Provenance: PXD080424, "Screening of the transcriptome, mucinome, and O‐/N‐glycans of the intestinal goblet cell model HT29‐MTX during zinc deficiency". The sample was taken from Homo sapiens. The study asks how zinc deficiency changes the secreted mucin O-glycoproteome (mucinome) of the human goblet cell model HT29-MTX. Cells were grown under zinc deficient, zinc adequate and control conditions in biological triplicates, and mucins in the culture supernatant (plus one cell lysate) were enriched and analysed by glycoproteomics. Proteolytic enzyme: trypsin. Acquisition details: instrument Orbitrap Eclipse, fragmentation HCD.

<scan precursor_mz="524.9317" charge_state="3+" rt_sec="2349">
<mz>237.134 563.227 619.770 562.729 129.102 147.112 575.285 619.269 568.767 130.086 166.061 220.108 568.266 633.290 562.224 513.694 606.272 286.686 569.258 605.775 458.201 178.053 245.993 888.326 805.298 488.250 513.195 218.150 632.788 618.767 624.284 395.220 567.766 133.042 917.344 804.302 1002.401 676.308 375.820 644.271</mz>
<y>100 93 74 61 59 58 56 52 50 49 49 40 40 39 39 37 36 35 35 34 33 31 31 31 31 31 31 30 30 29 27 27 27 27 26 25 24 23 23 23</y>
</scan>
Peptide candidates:
* (-17.03)-QQLAPYSDDLRQR [60%]
Neutral mass: 1571.773 Da
Annotated peaks:
286.686	y4^2+
575.285	y9^2+